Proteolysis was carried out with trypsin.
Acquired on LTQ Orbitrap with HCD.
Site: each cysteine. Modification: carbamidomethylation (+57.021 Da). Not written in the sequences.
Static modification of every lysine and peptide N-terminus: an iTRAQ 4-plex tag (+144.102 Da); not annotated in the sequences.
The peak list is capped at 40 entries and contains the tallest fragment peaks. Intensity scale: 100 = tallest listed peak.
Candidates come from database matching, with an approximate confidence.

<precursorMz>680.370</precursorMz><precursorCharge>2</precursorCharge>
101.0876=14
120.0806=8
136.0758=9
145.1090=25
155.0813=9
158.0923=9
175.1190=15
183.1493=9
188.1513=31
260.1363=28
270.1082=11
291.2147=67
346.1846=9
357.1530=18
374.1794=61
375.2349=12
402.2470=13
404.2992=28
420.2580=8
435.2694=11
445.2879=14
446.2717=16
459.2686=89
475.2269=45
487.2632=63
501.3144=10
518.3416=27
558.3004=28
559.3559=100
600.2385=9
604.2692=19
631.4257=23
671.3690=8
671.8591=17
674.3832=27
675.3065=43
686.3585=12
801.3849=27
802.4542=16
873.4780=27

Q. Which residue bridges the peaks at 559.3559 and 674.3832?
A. For a gap of 115.0273, the match is aspartate (D), with residue mass 115.0269.

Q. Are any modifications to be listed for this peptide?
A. The answer is no.

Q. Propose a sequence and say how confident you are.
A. DNLAQDLATVR (confidence 99%)

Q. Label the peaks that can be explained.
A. 175.1190 y1, 375.2349 y3, 446.2717 y4, 559.3559 y5, 674.3832 y6, 873.4780 y8, 260.1363 b1, 374.1794 b2, 487.2632 b3, 558.3004 b4, 686.3585 b5, 801.3849 b6, 158.0923 y1-NH3, 357.1530 b2-NH3, 346.1846 a2, 459.2686 a3, 671.3690 prec-H2O 2+, 671.8591 prec-NH3 2+, 145.1090 whole tag

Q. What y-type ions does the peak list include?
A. y1, y3, y4, y5, y6 and y8.

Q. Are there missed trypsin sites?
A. Zero.